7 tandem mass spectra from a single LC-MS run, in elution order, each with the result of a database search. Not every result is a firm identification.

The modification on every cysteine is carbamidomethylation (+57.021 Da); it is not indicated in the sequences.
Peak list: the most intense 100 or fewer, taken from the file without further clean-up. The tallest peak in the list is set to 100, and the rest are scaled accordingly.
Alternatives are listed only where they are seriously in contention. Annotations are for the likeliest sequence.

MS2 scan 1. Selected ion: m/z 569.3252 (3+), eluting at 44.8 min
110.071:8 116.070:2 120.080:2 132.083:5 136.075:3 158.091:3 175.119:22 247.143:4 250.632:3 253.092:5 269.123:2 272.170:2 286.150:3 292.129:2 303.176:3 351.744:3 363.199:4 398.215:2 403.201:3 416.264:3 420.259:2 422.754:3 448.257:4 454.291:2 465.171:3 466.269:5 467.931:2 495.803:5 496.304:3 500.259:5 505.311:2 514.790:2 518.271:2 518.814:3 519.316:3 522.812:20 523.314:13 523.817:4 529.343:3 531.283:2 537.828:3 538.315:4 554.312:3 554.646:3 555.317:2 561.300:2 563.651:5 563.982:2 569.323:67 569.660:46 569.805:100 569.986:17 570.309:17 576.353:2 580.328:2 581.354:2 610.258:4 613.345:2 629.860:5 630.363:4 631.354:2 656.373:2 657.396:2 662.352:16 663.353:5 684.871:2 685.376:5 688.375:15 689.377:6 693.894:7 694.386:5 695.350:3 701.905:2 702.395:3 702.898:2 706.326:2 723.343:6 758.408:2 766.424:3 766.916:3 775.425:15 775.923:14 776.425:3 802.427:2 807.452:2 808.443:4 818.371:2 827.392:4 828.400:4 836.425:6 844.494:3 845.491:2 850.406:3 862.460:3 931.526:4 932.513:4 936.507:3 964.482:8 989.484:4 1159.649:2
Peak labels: 175.119 [y1] | 303.176 [y2] | 518.271 [y4] | 631.354 [y5] | 688.375 [y6] | 844.494 [y7] | 422.754 [y7^2] | 931.526 [y8] | 466.269 [y8^2] | 522.812 [y9^2] | 1159.649 [y10] | 580.328 [y10^2] | 629.860 [y11^2] | 693.894 [y12^2] | 448.257 [b3] | 662.352 [b5] | 775.425 [b6] | 862.460 [b7] | 538.315 [b9^2] | 702.395 [b12^2] | 766.424 [b13^2] | 158.091 [y1-17] | 286.150 [y2-17] | 500.259 [y4-18] | 250.632 [y4-18^2] | 613.345 [y5-18] | 684.871 [y12-18^2] | 685.376 [y12-17^2] | 766.916 [y13-17^2] | 758.408 [b6-17] | 420.259 [a3] | 563.651 [p-17^3] | 569.323 [p^3] | 292.129 [internal YQ] | 136.075 [imm(Y)] | 523.314 [y9^2 13C] | 523.817 [y9^2 13C2] | 563.982 [p-17^3 13C] | 569.660 [p^3 13C] | 630.363 [y11^2 13C] | 663.353 [b5 13C] | 689.377 [y6 13C] | 702.898 [b12^2 13C] | 776.425 [b6 13C] | 845.491 [y7 13C]
Proposed peptide: K(me2)YQVDLSK(me2)GLTNQR
Certainty: highly likely
Monoisotopic mass: 1704.9523 Da
Matched intensity: 52%
Bonds covered: 11 of 13
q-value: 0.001
Protein match: Sodium/potassium-transporting ATPase subunit alpha-2 (Atp1a2, Q6PIE5)

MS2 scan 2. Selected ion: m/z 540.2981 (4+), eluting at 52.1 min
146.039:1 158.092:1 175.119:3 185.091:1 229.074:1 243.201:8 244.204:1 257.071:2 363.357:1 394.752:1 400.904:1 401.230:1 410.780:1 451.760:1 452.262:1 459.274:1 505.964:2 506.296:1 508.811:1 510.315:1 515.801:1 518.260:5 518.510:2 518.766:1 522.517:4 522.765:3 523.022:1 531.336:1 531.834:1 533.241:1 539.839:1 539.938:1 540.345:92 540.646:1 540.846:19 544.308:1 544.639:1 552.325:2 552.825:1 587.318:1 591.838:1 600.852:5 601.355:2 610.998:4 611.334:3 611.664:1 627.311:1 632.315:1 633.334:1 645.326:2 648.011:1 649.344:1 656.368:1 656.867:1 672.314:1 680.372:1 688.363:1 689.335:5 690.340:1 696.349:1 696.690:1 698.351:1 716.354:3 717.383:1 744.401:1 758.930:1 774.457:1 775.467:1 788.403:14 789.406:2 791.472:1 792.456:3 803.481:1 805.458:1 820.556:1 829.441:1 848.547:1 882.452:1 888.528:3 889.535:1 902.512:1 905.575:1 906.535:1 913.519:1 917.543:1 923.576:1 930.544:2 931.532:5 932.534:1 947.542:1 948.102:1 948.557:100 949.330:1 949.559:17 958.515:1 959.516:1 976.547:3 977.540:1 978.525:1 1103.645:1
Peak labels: 175.119 [y1] | 394.752 [y7^2] | 917.543 [y8] | 459.274 [y8^2] | 508.811 [y9^2] | 1103.645 [y10] | 552.325 [y10^2] | 600.852 [y11^2] | 400.904 [y11^3] | 645.326 [b7] | 716.354 [b8] | 829.441 [b9] | 158.092 [y1-17] | 656.368 [y12-18^2] | 627.311 [b7-18] | 698.351 [b8-18] | 688.363 [a8] | 552.825 [y10^2 13C] | 601.355 [y11^2 13C] | 656.867 [y12-18^2 13C]
Proposed peptide: AADK(me2)SGSALEPSVESVK(me2)TGIR
Certainty: less likely

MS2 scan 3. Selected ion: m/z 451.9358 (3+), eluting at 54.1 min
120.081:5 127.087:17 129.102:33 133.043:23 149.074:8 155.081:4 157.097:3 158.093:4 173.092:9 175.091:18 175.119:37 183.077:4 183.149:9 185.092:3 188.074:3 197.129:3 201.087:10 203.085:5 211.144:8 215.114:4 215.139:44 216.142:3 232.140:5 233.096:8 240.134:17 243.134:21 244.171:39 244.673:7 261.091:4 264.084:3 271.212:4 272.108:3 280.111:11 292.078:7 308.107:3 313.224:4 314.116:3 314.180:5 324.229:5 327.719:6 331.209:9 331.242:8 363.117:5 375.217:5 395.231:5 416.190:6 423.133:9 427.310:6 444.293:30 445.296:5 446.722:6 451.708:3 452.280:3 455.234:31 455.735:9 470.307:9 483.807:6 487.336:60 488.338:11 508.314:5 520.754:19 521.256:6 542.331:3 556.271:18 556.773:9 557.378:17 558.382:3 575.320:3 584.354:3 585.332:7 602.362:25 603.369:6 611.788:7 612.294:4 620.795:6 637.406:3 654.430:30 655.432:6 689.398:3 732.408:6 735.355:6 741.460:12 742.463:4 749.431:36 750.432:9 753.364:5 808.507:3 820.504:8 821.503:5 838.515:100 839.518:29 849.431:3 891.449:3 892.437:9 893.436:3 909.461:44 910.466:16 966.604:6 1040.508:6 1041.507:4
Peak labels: none
Proposed peptide: none found

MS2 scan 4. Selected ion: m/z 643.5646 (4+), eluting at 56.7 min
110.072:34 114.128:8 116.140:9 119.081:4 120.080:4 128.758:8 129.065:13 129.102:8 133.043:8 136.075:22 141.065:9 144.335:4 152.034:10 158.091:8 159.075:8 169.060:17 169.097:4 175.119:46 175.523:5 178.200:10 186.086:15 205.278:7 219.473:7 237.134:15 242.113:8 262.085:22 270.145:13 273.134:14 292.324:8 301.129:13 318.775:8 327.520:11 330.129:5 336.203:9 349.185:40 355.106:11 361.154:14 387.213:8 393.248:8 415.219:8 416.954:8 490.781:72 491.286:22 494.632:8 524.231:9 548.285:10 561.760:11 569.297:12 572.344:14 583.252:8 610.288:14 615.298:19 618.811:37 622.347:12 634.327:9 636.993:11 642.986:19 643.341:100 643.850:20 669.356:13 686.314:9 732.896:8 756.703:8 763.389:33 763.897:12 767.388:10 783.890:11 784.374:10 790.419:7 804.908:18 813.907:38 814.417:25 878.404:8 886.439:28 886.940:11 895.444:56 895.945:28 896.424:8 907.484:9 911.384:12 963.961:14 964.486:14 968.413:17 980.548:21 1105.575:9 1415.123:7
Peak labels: 175.119 [y1] | 349.185 [y3] | 767.388 [y6] | 980.548 [y8] | 490.781 [y8^2] | 327.520 [y8^3] | 548.285 [y9^2] | 669.356 [y11^2] | 763.389 [y13^2] | 813.907 [y14^2] | 895.444 [y15^2] | 963.961 [y16^2] | 186.086 [b2] | 804.908 [y14-18^2] | 886.439 [y15-18^2] | 169.060 [b2-17] | 158.091 [a2] | 141.065 [internal TG-18] | 159.075 [internal TG] | 237.134 [internal VH] | 262.085 [internal TC] | 273.134 [internal HY-28] | 301.129 [internal HY] | 336.203 [internal VVH] | 361.154 [internal TCV] | 110.072 [imm(H)] | 120.080 [imm(F)] | 133.043 [imm(C(cam))] | 136.075 [imm(Y)] | 491.286 [y8^2 13C] | 763.897 [y13^2 13C] | 886.940 [y15-18^2 13C] | 895.945 [y15^2 13C]
Proposed peptide: GQTCVVHYTGMLEDGK(me2)K(me2)FDSSR
Certainty: less likely

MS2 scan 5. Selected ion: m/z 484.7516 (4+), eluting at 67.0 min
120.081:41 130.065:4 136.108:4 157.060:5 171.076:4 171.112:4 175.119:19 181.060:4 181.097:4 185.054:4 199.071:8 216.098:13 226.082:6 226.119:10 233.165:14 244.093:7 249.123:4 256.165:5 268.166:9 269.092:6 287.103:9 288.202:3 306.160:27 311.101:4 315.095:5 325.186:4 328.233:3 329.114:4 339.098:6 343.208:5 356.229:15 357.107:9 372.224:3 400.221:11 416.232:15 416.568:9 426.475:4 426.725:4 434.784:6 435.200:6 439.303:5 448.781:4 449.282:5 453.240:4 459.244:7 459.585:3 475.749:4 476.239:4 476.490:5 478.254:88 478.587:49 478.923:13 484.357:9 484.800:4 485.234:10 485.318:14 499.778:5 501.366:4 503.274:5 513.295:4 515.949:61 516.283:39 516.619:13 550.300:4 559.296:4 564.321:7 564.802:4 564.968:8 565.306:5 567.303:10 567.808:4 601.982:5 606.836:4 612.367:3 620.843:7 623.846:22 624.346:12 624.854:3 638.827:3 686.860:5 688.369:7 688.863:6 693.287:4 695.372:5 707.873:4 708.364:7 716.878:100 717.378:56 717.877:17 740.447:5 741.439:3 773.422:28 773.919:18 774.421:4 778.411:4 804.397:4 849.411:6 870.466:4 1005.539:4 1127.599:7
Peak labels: 175.119 [y1] | 306.160 [y2] | 435.200 [y3] | 693.287 [y5] | 849.411 [y6] | 1005.539 [y7] | 503.274 [y7^2] | 567.303 [y8^2] | 623.846 [y9^2] | 416.232 [y9^3] | 688.369 [y10^2] | 459.244 [y10^3] | 716.878 [y11^2] | 478.254 [y11^3] | 773.422 [y12^2] | 515.949 [y12^3] | 564.968 [y13^3] | 244.093 [b2] | 707.873 [y11-18^2] | 708.364 [y11-17^2] | 226.082 [b2-18] | 216.098 [a2] | 171.112 [internal LG] | 120.081 [imm(F)] | 416.568 [y9^3 13C] | 478.587 [y11^3 13C] | 478.923 [y11^3 13C2] | 516.283 [y12^3 13C] | 516.619 [y12^3 13C2] | 565.306 [y13^3 13C] | 567.808 [y8^2 13C] | 624.346 [y9^2 13C] | 717.378 [y11^2 13C] | 717.877 [y11^2 13C2] | 773.919 [y12^2 13C] | 774.421 [y12^2 13C2]
Proposed peptide: NEFLGELQK(me2)K(me2)EEEMR
Certainty: highly likely
Monoisotopic mass: 1934.9772 Da
Matched intensity: 68%
Bonds covered: 12 of 14
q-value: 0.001

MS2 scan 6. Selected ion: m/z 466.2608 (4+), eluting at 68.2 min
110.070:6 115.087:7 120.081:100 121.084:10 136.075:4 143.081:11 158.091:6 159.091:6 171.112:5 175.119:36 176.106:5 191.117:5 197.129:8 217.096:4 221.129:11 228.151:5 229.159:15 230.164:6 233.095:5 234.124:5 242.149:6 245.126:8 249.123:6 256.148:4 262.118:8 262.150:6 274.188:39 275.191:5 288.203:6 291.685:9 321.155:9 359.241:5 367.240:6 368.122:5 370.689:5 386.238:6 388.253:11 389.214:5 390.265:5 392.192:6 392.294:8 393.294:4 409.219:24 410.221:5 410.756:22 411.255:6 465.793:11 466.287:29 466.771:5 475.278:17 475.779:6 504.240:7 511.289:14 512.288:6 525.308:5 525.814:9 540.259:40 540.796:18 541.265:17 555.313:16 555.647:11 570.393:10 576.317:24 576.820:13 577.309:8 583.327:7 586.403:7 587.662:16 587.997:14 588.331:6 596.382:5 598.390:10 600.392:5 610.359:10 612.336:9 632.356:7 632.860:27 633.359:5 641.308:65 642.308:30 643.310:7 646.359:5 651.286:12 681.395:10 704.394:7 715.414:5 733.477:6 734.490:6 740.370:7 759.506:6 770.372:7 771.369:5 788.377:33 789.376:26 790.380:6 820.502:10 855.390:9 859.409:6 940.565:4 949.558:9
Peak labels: 175.119 [y1] | 288.203 [y2] | 359.241 [y3] | 586.403 [y5] | 733.477 [y6] | 367.240 [y6^2] | 820.502 [y7] | 410.756 [y7^2] | 475.278 [y8^2] | 540.796 [y9^2] | 576.317 [y10^2] | 555.313 [y15^3] | 587.662 [y16^3] | 612.336 [b6] | 158.091 [y1-17] | 262.150 [b5-18^2] | 171.112 [a2] | 242.149 [internal AVA] | 511.289 [internal PGK(me2)EA] | 610.359 [internal PGK(me2)EAV] | 120.081 [imm(F)] | 121.084 [imm(F) 13C] | 411.255 [y7^2 13C] | 475.779 [y8^2 13C] | 512.288 [internal PGK(me2)EA 13C] | 555.647 [y15^3 13C] | 576.820 [y10^2 13C] | 587.997 [y16^3 13C] | 588.331 [y16^3 13C2]
Proposed peptide: TPGK(me2)EAVAMESFAK(me2)ALR
Certainty: more likely than not

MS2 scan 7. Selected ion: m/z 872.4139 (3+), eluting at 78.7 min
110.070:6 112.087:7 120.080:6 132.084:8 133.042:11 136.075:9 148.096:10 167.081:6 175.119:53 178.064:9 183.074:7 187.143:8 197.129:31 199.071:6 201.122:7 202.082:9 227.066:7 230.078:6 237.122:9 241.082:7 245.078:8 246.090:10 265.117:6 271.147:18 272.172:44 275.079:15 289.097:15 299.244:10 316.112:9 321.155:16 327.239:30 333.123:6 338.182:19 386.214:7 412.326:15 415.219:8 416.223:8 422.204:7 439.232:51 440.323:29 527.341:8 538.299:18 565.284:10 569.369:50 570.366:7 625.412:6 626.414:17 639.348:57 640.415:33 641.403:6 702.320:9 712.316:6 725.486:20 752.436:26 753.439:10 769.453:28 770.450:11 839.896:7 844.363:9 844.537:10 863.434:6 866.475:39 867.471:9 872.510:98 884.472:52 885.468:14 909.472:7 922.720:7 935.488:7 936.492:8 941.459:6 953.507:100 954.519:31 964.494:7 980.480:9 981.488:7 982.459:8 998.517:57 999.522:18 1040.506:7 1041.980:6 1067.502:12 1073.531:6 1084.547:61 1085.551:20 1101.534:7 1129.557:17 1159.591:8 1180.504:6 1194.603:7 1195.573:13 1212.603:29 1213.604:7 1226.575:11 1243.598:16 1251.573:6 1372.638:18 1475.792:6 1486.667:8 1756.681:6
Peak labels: 175.119 [y1] | 338.182 [y2] | 439.232 [y3] | 538.299 [y4] | 639.348 [y5] | 752.436 [y6] | 866.475 [y7] | 953.507 [y8] | 1084.547 [y9] | 1212.603 [y10] | 1372.638 [y11] | 1486.667 [y12] | 327.239 [b3] | 440.323 [b4] | 569.369 [b5] | 769.453 [b7] | 884.472 [b8] | 998.517 [b9] | 1129.557 [b10] | 565.284 [b10^2] | 1243.598 [b11] | 702.320 [b12^2] | 321.155 [y2-17] | 422.204 [y3-17] | 935.488 [y8-18] | 1194.603 [y10-18] | 1195.573 [y10-17] | 197.129 [b2-17] | 1226.575 [b11-17] | 299.244 [a3] | 412.326 [a4] | 201.122 [internal TV] | 202.082 [internal SN] | 227.066 [internal ED-18] | 230.078 [internal DN] | 237.122 [internal TY-28] | 245.078 [internal ED] | 246.090 [internal NM] | 265.117 [internal TY] | 275.079 [internal NC] | 289.097 [internal CQ] | 316.112 [internal AED] | 333.123 [internal MSN] | 112.087 [imm(R-17)] | 133.042 [imm(C(cam))] | 136.075 [imm(Y)] | 753.439 [y6 13C] | 770.450 [b7 13C] | 867.471 [y7 13C] | 885.468 [b8 13C] | 936.492 [y8-18 13C] | 954.519 [y8 13C] | 999.522 [b9 13C] | 1085.551 [y9 13C] | 1213.604 [y10 13C]
Proposed peptide: GK(me2)LIEAEDNMNCQMSNITVTYR
Certainty: highly likely
Monoisotopic mass: 2614.2189 Da
Matched intensity: 69%
Bonds covered: 18 of 21
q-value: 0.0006
Protein match: Small nuclear ribonucleoprotein Sm D3 (Snrpd3, P62320)

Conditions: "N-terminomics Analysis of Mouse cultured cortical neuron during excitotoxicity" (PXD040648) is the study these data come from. Derived from Mus musculus. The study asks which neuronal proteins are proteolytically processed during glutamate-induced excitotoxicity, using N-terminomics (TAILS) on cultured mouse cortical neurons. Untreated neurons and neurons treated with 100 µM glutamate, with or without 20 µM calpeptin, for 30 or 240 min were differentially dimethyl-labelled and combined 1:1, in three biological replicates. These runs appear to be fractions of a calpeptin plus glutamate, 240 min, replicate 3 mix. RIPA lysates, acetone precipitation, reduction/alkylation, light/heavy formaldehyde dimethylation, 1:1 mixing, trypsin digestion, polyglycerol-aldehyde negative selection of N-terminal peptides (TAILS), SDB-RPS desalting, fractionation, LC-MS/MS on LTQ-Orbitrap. Sample conditions: strain: C57BL/6; material: primary cortical neurons (embryonic, 7 days in vitro); medium: neurobasal medium with B27; extract: N-terminal peptide enrichment (TAILS); fraction: fraction 2. Protease used: trypsin. Instrument used: LTQ Orbitrap. Fragmentation used: HCD.